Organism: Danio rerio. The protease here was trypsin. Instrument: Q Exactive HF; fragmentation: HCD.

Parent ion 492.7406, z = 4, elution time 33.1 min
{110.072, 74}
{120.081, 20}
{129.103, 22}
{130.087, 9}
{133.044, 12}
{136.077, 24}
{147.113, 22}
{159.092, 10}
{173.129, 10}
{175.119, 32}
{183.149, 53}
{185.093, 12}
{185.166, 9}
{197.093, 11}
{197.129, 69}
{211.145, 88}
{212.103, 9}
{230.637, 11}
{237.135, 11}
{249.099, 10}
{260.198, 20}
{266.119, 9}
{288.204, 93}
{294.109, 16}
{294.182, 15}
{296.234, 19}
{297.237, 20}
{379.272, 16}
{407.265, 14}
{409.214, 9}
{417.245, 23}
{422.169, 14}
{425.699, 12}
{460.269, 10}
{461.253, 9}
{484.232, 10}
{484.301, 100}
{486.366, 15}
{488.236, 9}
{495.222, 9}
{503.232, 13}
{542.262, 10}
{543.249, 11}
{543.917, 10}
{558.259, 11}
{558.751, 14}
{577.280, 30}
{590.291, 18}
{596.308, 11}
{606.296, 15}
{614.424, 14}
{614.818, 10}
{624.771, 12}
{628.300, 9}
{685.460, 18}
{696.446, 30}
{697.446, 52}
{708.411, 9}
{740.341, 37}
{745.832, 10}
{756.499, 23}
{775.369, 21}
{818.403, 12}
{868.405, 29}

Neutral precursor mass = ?
Multiplying (m/z − 1.00728) by 4 gives a neutral mass of 1966.933 Da.

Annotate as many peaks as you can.
y1 = 175.119, y2 = 288.204, y3 = 417.245, y4 = 577.280, y5 = 740.341, y6 = 868.405, y7 2+ = 503.232, y9 2+ = 624.771, y11 2+ = 745.832, y12 3+ = 543.249, b10 2+ = 614.818, y6-H2O 2+ = 425.699, y8-H2O 2+ = 558.259, y8-NH3 2+ = 558.751, b4-H2O = 460.269, b4-NH3 = 461.253, b4-H2O 2+ = 230.637, b5-NH3 = 590.291, b7-NH3 = 818.403, b7-H2O 2+ = 409.214, b9-NH3 2+ = 542.262, b10-NH3 2+ = 606.296, parent-H2O 4+ = 488.236, internal-HELD = 495.222, imm(H) = 110.072, imm(C(cam)) = 133.044, imm(Y) = 136.077

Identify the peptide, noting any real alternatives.
QLVHELDQHQYC[Carbamidomethyl]ELR
Reliability: 99%

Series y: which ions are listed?
y1, y2, y3, y4, y5, y6, y7, y9, y11 and y12.